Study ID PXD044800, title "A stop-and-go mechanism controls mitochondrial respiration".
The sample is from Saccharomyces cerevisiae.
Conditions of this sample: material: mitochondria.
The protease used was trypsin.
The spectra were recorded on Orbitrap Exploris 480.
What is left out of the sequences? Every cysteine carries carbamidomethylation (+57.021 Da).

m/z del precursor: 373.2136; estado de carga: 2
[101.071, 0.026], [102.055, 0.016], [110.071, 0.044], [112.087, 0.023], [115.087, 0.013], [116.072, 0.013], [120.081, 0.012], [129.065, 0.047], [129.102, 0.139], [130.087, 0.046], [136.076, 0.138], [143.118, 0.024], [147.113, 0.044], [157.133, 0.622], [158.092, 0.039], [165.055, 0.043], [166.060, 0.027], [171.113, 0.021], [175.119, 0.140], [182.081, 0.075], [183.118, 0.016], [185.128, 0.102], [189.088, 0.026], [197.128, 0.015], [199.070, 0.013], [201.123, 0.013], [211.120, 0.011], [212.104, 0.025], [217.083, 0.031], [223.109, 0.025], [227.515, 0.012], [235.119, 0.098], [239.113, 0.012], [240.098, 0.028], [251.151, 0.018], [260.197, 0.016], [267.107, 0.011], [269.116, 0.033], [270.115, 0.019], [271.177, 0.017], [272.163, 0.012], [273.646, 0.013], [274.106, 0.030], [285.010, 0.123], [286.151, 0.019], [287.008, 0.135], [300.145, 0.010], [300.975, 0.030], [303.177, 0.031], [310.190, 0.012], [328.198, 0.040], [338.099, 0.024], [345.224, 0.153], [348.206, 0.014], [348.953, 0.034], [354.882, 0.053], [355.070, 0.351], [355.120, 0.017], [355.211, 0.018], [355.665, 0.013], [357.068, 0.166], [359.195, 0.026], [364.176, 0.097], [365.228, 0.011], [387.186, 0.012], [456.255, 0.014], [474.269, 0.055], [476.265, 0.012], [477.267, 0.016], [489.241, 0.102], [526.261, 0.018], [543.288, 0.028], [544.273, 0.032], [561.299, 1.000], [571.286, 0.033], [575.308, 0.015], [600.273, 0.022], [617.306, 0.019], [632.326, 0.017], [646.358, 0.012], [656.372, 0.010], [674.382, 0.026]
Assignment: LADTLGR 0.55; alternatively anything else 0.45
Assigned peaks:
561.299,y5
157.133,a2
345.224,y3
175.119,y1
185.128,b2
328.198,y3-17
158.092,y1-17
544.273,y5-17
217.083,DT internal
543.288,y5-18
189.088,DT-28 internal
143.118,LG-28 internal
112.087,immonium R-17
171.113,LG internal
199.070,DT-18 internal
387.186,DTLG internal
272.163,a3